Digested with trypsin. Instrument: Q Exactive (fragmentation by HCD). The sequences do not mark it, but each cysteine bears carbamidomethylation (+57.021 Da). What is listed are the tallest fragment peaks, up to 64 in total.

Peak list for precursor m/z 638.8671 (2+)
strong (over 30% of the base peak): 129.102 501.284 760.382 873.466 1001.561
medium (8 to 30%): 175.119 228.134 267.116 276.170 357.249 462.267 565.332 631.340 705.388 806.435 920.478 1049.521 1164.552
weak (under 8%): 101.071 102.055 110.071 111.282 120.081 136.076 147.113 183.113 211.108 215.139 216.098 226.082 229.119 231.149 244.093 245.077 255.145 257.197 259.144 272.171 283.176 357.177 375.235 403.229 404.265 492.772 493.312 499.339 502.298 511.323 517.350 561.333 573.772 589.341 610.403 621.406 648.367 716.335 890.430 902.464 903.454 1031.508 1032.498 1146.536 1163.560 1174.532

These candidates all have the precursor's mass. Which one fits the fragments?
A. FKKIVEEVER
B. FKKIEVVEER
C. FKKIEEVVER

FKKIEEVVER (C). Compare the matched b and y ions: 10 for A, 10 for B and 12 for C.

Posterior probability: 99%
Marked peaks: 102.055 immonium E, 120.081 immonium F, 175.119 y1, 211.108 internal EV-H2O, 229.119 internal EV, 257.197 internal KK, 259.144 b2-NH3, 276.170 b2, 403.229 y3, 404.265 b3, 492.772 y8-NH3++, 499.339 b4-H2O, 501.284 y8++, 502.298 y4, 517.350 b4, 565.332 y9++, 631.340 y5, 760.382 y6, 873.466 y7, 1001.561 y8
Apparently also in the isolation window: INENTGSVSVTR, charge 2, m/z 638.83; its peaks: 228.134 b2, 357.177 b3, 375.235 y3, 462.267 y4, 561.333 y5, 648.367 y6, 705.388 y7, 806.435 y8, 920.478 y9, 1049.521 y10, 1163.560 y11